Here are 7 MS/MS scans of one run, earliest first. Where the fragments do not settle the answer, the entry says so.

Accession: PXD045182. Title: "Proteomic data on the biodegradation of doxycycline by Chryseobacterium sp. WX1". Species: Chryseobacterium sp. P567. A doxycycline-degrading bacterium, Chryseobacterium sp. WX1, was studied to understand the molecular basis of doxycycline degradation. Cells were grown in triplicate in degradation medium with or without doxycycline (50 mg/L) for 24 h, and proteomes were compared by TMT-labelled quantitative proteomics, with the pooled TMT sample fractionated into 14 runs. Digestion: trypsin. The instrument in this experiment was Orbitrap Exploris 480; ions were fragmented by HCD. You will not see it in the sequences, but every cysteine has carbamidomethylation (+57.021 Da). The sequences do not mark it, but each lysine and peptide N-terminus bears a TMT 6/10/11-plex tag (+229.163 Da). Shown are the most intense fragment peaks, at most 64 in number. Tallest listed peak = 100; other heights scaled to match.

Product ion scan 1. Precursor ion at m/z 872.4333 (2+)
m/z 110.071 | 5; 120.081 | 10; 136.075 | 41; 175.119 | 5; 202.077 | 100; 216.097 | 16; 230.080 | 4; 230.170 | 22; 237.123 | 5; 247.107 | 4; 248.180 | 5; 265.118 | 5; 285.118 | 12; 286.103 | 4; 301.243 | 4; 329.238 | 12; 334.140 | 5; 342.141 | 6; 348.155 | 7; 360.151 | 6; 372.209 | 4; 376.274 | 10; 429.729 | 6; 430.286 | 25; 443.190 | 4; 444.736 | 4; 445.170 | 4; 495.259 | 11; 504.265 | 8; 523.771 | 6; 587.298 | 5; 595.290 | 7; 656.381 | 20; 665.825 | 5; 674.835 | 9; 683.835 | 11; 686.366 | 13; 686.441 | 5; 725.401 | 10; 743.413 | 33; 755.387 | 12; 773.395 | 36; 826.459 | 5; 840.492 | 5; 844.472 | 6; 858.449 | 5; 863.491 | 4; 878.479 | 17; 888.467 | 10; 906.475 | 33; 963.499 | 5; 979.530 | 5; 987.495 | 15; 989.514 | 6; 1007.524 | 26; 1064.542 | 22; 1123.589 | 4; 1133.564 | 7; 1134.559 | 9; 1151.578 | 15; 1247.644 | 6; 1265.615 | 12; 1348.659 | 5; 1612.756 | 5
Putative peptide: none found
Neutral mass: 1742.852 Da

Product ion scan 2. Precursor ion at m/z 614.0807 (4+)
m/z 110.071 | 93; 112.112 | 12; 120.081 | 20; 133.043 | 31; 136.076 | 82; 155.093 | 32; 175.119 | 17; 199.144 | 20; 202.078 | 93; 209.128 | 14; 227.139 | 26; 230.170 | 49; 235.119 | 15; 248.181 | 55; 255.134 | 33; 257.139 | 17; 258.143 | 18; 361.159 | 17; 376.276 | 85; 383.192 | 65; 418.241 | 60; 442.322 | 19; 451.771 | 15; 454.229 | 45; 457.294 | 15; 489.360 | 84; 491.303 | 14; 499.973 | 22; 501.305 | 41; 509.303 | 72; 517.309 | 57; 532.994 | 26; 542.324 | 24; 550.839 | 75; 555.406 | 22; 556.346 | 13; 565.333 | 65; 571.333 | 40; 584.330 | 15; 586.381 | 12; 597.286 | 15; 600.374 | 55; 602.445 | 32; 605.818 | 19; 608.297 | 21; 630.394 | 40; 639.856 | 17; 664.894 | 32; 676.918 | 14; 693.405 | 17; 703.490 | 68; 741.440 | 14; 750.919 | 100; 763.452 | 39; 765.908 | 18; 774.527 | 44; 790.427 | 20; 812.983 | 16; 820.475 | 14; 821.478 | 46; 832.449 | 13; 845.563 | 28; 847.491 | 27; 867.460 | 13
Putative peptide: KGEEVVVEGDYCLVSVGR - secure
Mods: only the fixed ones | Molecular formula: C101[13C]8H179N25[15N]2O34S | Theoretical neutral mass: 2452.3038 Da | Precursor error: -4.1 ppm | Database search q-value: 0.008 | Neutral mass: 2452.294 Da | Stretches of unproven order: K1-E4, S15-G17
Labelled peaks:
m/z 110.071 | 93 (?); 112.112 | 12 (?); 120.081 | 20 (?); 133.043 | 31 (C(cam) immonium); 136.076 | 82 (Y immonium); 155.093 | 32 (?); 175.119 | 17 (y1+); 199.144 | 20 (?); 202.078 | 93 (?); 209.128 | 14 (?); 227.139 | 26 (?); 230.170 | 49 (whole tag); 235.119 | 15 (?); 248.181 | 55 (?); 255.134 | 33 (?); 257.139 | 17 (?); 258.143 | 18 (?); 361.159 | 17 (?); 376.276 | 85 (?); 383.192 | 65 (?); 418.241 | 60 (y4+); 442.322 | 19 (?); 451.771 | 15 (b4++); 454.229 | 45 (?); 457.294 | 15 (?); 489.360 | 84 (?); 491.303 | 14 (?); 499.973 | 22 (?); 501.305 | 41 (b5++); 509.303 | 72 (?); 517.309 | 57 (y5+); 532.994 | 26 (?); 542.324 | 24 (b6-NH3++); 550.839 | 75 (b6++); 555.406 | 22 (?); 556.346 | 13 (?); 565.333 | 65 (?); 571.333 | 40 (?); 584.330 | 15 (?); 586.381 | 12 (?); 597.286 | 15 (?); 600.374 | 55 (b7++); 602.445 | 32 (?); 605.818 | 19 (?); 608.297 | 21 (?); 630.394 | 40 (y6+); 639.856 | 17 (?); 664.894 | 32 (b8++); 676.918 | 14 (?); 693.405 | 17 (b9++); 703.490 | 68 (?); 741.440 | 14 (?); 750.919 | 100 (b10++); 763.452 | 39 (?); 765.908 | 18 (?); 774.527 | 44 (?); 790.427 | 20 (y7+); 812.983 | 16 (?); 820.475 | 14 (?); 821.478 | 46 (?); 832.449 | 13 (b11++); 845.563 | 28 (?); 847.491 | 27 (?); 867.460 | 13 (?)

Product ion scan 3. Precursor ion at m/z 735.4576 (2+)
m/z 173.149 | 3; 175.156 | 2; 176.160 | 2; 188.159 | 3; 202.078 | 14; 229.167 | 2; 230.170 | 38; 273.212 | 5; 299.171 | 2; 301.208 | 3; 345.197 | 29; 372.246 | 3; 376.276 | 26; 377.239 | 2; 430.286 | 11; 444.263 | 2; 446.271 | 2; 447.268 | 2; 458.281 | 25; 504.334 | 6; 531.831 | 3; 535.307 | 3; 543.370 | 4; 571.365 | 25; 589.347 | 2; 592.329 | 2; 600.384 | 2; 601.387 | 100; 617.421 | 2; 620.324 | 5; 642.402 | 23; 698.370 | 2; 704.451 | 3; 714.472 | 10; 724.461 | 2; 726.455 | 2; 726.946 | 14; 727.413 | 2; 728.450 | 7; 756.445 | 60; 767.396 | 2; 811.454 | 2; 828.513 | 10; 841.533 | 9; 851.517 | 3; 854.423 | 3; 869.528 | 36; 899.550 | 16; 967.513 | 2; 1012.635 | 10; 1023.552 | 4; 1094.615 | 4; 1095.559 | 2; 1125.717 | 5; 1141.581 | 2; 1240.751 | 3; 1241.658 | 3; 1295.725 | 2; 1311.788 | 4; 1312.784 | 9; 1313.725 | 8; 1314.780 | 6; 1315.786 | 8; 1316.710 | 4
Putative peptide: DILANIPQK - secure
Mods: only the fixed ones | Molecular formula: C61[13C]8H118N14[15N]2O18 | Theoretical neutral mass: 1468.9019 Da | Precursor error: -0.9 ppm | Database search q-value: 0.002 | Neutral mass: 1468.901 Da | Stretches of unproven order: none
Labelled peaks:
m/z 173.149 | 3 (?); 175.156 | 2 (?); 176.160 | 2 (?); 188.159 | 3 (?); 202.078 | 14 (?); 229.167 | 2 (?); 230.170 | 38 (whole tag); 273.212 | 5 (?); 299.171 | 2 (LAN internal); 301.208 | 3 (?); 345.197 | 29 (b1+); 372.246 | 3 (?); 376.276 | 26 (y1+); 377.239 | 2 (?); 430.286 | 11 (a2+); 444.263 | 2 (?); 446.271 | 2 (?); 447.268 | 2 (?); 458.281 | 25 (b2+); 504.334 | 6 (y2+); 531.831 | 3 (?); 535.307 | 3 (?); 543.370 | 4 (a3+); 571.365 | 25 (b3+); 589.347 | 2 (?); 592.329 | 2 (?); 600.384 | 2 (?); 601.387 | 100 (y3+); 617.421 | 2 (?); 620.324 | 5 (?); 642.402 | 23 (b4+); 698.370 | 2 (?); 704.451 | 3 (?); 714.472 | 10 (y4+); 724.461 | 2 (?); 726.455 | 2 (prec-H2O++); 726.946 | 14 (prec-NH3++); 727.413 | 2 (?); 728.450 | 7 (a5+); 756.445 | 60 (b5+); 767.396 | 2 (?); 811.454 | 2 (?); 828.513 | 10 (y5+); 841.533 | 9 (a6+); 851.517 | 3 (b6-H2O+); 854.423 | 3 (?); 869.528 | 36 (b6+); 899.550 | 16 (y6+); 967.513 | 2 (?); 1012.635 | 10 (y7+); 1023.552 | 4 (?); 1094.615 | 4 (?); 1095.559 | 2 (?); 1125.717 | 5 (y8+); 1141.581 | 2 (?); 1240.751 | 3 (?); 1241.658 | 3 (?); 1295.725 | 2 (?); 1311.788 | 4 (?); 1312.784 | 9 (?); 1313.725 | 8 (?); 1314.780 | 6 (?); 1315.786 | 8 (?); 1316.710 | 4 (?)

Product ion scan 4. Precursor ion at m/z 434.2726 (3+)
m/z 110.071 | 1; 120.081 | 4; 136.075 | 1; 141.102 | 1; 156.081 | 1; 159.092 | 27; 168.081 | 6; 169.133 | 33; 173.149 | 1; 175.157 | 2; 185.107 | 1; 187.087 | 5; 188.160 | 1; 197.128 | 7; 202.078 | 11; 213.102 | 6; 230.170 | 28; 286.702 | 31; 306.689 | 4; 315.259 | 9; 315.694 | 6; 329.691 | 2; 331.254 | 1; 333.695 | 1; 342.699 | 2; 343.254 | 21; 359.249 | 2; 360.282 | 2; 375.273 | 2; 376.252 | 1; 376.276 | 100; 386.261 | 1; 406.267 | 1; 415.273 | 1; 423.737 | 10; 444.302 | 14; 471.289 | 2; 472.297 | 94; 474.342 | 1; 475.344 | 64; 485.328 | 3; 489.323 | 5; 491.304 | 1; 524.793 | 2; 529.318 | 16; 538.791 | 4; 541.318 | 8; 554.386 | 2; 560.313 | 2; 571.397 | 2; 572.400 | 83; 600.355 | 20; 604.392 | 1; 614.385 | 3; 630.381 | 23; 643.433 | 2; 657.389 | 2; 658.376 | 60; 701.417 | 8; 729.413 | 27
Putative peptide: LEWAPVK - probable
Mods: only the fixed ones | Molecular formula: C57[13C]8H103N11[15N]2O14 | Theoretical neutral mass: 1299.7957 Da | Precursor error: +0.2 ppm | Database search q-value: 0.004 | Neutral mass: 1299.796 Da | Stretches of unproven order: none
Labelled peaks:
m/z 110.071 | 1 (?); 120.081 | 4 (?); 136.075 | 1 (?); 141.102 | 1 (?); 156.081 | 1 (?); 159.092 | 27 (W immonium); 168.081 | 6 (?); 169.133 | 33 (PV-CO internal); 173.149 | 1 (?); 175.157 | 2 (?); 185.107 | 1 (?); 187.087 | 5 (?); 188.160 | 1 (?); 197.128 | 7 (PV internal); 202.078 | 11 (?); 213.102 | 6 (?); 230.170 | 28 (whole tag); 286.702 | 31 (y3++); 306.689 | 4 (?); 315.259 | 9 (a1+); 315.694 | 6 (?); 329.691 | 2 (?); 331.254 | 1 (?); 333.695 | 1 (?); 342.699 | 2 (?); 343.254 | 21 (b1+); 359.249 | 2 (y1-NH3+); 360.282 | 2 (?); 375.273 | 2 (?); 376.252 | 1 (?); 376.276 | 100 (y1+); 386.261 | 1 (?); 406.267 | 1 (?); 415.273 | 1 (?); 423.737 | 10 (?); 444.302 | 14 (a2+); 471.289 | 2 (?); 472.297 | 94 (b2+); 474.342 | 1 (?); 475.344 | 64 (y2+); 485.328 | 3 (?); 489.323 | 5 (?); 491.304 | 1 (?); 524.793 | 2 (?); 529.318 | 16 (?); 538.791 | 4 (?); 541.318 | 8 (?); 554.386 | 2 (y3-H2O+); 560.313 | 2 (?); 571.397 | 2 (?); 572.400 | 83 (y3+); 600.355 | 20 (?); 604.392 | 1 (?); 614.385 | 3 (?); 630.381 | 23 (a3+); 643.433 | 2 (y4+); 657.389 | 2 (?); 658.376 | 60 (b3+); 701.417 | 8 (a4+); 729.413 | 27 (b4+)

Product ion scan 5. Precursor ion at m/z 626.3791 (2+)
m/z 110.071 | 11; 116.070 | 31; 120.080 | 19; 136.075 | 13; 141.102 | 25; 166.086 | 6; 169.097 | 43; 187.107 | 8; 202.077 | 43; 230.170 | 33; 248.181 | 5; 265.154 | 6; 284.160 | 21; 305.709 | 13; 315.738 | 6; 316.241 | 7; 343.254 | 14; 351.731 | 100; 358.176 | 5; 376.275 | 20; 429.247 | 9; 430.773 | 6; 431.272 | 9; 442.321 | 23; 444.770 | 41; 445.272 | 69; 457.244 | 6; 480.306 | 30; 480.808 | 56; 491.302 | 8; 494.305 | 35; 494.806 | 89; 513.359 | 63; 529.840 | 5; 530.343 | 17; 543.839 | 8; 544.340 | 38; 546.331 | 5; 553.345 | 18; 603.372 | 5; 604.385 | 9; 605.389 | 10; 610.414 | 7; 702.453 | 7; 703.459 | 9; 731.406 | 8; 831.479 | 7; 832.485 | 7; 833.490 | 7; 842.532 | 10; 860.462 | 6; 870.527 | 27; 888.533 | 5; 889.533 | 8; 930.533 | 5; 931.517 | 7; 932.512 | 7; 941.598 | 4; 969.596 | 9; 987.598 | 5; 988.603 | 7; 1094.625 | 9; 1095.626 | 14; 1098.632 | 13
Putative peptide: unassigned
Neutral mass: 1250.744 Da

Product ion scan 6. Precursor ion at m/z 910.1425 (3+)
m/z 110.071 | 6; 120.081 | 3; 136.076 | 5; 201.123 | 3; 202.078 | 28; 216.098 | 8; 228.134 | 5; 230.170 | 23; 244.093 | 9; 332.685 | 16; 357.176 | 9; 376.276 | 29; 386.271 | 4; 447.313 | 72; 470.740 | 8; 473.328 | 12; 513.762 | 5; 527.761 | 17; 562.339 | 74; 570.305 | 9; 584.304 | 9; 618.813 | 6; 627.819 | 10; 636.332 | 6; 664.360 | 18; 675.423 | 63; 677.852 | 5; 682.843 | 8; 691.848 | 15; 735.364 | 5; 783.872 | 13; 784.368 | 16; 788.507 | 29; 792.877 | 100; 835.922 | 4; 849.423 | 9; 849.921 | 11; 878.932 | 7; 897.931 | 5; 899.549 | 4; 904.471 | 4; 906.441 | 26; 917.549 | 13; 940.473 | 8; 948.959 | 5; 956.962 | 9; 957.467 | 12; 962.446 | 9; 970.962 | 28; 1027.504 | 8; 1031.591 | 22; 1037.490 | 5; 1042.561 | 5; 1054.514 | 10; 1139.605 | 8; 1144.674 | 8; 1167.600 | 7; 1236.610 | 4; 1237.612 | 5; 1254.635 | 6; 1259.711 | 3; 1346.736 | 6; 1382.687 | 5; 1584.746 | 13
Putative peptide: RYDFENLSQSDINELIDAK - secure
Mods: only the fixed ones | Molecular formula: C114[13C]8H192N28[15N]2O40 | Theoretical neutral mass: 2727.4121 Da | Precursor error: -2.4 ppm | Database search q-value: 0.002 | Neutral mass: 2727.406 Da | Stretches of unproven order: Y2-D3, F4-E5
Labelled peaks:
m/z 110.071 | 6 (?); 120.081 | 3 (F immonium); 136.076 | 5 (Y immonium); 201.123 | 3 (LS internal); 202.078 | 28 (?); 216.098 | 8 (SQ internal); 228.134 | 5 (NL internal); 230.170 | 23 (whole tag); 244.093 | 9 (EN internal); 332.685 | 16 (b3++); 357.176 | 9 (ENL internal); 376.276 | 29 (y1+); 386.271 | 4 (b1+); 447.313 | 72 (y2+); 470.740 | 8 (b5++); 473.328 | 12 (?); 513.762 | 5 (?); 527.761 | 17 (b6++); 562.339 | 74 (y3+); 570.305 | 9 (?); 584.304 | 9 (b7++); 618.813 | 6 (b8-H2O++); 627.819 | 10 (b8++); 636.332 | 6 (?); 664.360 | 18 (b3+); 675.423 | 63 (y4+); 677.852 | 5 (?); 682.843 | 8 (b9-H2O++); 691.848 | 15 (b9++); 735.364 | 5 (b10++); 783.872 | 13 (b11-H2O++); 784.368 | 16 (b11-NH3++); 788.507 | 29 (y5+); 792.877 | 100 (b11++); 835.922 | 4 (?); 849.423 | 9 (b12++); 849.921 | 11 (b12++ isotope); 878.932 | 7 (?); 897.931 | 5 (b13-NH3++); 899.549 | 4 (?); 904.471 | 4 (prec-NH3+++); 906.441 | 26 (b13++); 917.549 | 13 (y6+); 940.473 | 8 (b5+); 948.959 | 5 (?); 956.962 | 9 (?); 957.467 | 12 (?); 962.446 | 9 (b14-NH3++); 970.962 | 28 (b14++); 1027.504 | 8 (b15++); 1031.591 | 22 (y7+); 1037.490 | 5 (b6-NH3+); 1042.561 | 5 (?); 1054.514 | 10 (b6+); 1139.605 | 8 (a7+); 1144.674 | 8 (y8+); 1167.600 | 7 (b7+); 1236.610 | 4 (b8-H2O+); 1237.612 | 5 (b8-NH3+); 1254.635 | 6 (b8+); 1259.711 | 3 (y9+); 1346.736 | 6 (y10+); 1382.687 | 5 (b9+); 1584.746 | 13 (b11+)

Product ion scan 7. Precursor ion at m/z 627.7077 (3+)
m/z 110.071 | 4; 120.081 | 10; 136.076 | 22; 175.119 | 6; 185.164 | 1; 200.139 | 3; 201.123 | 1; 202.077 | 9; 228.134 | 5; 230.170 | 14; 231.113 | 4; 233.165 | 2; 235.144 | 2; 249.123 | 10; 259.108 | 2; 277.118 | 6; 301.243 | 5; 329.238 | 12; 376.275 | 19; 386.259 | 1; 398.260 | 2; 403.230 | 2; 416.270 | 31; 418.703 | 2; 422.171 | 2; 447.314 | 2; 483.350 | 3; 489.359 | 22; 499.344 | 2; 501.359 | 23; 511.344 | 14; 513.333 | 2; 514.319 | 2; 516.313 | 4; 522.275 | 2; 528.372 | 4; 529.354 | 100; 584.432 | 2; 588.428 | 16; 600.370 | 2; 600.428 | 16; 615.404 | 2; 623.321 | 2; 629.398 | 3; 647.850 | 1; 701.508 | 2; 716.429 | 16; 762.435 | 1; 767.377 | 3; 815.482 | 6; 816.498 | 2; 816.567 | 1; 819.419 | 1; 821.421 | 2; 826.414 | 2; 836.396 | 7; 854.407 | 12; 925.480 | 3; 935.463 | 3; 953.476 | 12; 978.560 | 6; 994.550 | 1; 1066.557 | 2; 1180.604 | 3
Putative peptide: YETSGSVINIVLK - secure
Mods: only the fixed ones | Molecular formula: C80[13C]8H147N17[15N]2O25 | Theoretical neutral mass: 1880.1025 Da | Precursor error: -0.6 ppm | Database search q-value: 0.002 | Neutral mass: 1880.101 Da | Stretches of unproven order: Y1-E2, S4-G5
Labelled peaks:
m/z 110.071 | 4 (?); 120.081 | 10 (?); 136.076 | 22 (Y immonium); 175.119 | 6 (?); 185.164 | 1 (?); 200.139 | 3 (?); 201.123 | 1 (?); 202.077 | 9 (?); 228.134 | 5 (?); 230.170 | 14 (whole tag); 231.113 | 4 (?); 233.165 | 2 (?); 235.144 | 2 (?); 249.123 | 10 (?); 259.108 | 2 (?); 277.118 | 6 (?); 301.243 | 5 (?); 329.238 | 12 (?); 376.275 | 19 (y1+); 386.259 | 1 (?); 398.260 | 2 (?); 403.230 | 2 (?); 416.270 | 31 (?); 418.703 | 2 (?); 422.171 | 2 (?); 447.314 | 2 (?); 483.350 | 3 (?); 489.359 | 22 (y2+); 499.344 | 2 (?); 501.359 | 23 (?); 511.344 | 14 (?); 513.333 | 2 (?); 514.319 | 2 (?); 516.313 | 4 (?); 522.275 | 2 (b2+); 528.372 | 4 (?); 529.354 | 100 (?); 584.432 | 2 (?); 588.428 | 16 (y3+); 600.370 | 2 (?); 600.428 | 16 (?); 615.404 | 2 (?); 623.321 | 2 (b3+); 629.398 | 3 (?); 647.850 | 1 (?); 701.508 | 2 (y4+); 716.429 | 16 (?); 762.435 | 1 (?); 767.377 | 3 (b5+); 815.482 | 6 (?); 816.498 | 2 (?); 816.567 | 1 (?); 819.419 | 1 (?); 821.421 | 2 (?); 826.414 | 2 (a6+); 836.396 | 7 (b6-H2O+); 854.407 | 12 (b6+); 925.480 | 3 (a7+); 935.463 | 3 (b7-H2O+); 953.476 | 12 (b7+); 978.560 | 6 (?); 994.550 | 1 (?); 1066.557 | 2 (b8+); 1180.604 | 3 (b9+)